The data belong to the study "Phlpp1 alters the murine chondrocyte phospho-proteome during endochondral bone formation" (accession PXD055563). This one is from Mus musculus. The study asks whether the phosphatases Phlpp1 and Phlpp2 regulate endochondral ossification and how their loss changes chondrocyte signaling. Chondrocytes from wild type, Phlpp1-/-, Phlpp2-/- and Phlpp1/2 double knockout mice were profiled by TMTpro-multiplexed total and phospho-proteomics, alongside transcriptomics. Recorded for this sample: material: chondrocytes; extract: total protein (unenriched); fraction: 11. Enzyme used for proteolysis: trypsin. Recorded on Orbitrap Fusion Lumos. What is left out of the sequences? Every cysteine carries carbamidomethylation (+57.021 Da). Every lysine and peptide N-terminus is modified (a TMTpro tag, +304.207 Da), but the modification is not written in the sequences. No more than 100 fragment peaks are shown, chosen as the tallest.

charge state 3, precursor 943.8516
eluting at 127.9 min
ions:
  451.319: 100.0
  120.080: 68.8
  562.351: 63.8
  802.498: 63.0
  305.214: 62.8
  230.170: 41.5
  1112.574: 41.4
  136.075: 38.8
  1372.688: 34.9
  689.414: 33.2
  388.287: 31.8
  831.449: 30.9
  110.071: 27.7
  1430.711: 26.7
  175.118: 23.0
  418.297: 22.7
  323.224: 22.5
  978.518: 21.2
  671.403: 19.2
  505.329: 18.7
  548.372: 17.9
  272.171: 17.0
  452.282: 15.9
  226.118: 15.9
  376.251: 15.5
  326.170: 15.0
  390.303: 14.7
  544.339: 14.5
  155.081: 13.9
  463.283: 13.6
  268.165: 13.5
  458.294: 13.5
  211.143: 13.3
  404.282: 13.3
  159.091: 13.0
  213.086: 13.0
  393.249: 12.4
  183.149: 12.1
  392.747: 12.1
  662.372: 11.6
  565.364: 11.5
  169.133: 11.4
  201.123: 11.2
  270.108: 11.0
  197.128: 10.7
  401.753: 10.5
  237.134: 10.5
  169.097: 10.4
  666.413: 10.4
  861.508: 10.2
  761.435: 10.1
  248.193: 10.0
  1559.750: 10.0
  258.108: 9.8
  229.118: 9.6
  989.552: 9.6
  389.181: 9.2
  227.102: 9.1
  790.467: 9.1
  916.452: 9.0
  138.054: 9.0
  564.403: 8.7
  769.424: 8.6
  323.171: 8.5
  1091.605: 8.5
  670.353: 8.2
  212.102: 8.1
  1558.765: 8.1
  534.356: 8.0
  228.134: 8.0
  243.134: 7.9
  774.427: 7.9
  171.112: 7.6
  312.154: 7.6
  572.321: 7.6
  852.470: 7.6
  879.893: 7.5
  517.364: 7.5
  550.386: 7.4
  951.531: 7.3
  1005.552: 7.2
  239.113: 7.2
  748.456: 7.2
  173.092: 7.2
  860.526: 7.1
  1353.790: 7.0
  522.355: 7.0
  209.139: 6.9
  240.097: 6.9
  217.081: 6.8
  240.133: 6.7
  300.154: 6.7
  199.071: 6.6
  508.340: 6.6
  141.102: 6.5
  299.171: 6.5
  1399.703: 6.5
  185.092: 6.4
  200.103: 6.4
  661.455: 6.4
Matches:
- LSPSLLATALEGPYPVEEICLPR (prob. 90%)
Modified residues: only the fixed ones
Monoisotopic mass: 2828.5319 Da
Intensity explained: 27%
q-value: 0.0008
From protein: Protein scribble homolog (Scrib, Q80U72)
Neutral mass: 2828.533 Da
Order not fixed by the main ion series: P3-S4, L6-L10, E11-G12, P13-Y14, P15-V16, E17-L21
Fragment annotation: immonium Y (136.08) | y1 (175.12) | y2 (272.17) | int(LEG) (300.15) | whole tag (305.21) | int(PVE) (326.17) | a1 (390.30) | b1 (418.30) | b2 (505.33) | b4-H2O (671.40) | b4 (689.41) | b5 (802.50) | y7 (916.45) | y9 (1112.57) | y11 (1372.69) | y13 (1558.77)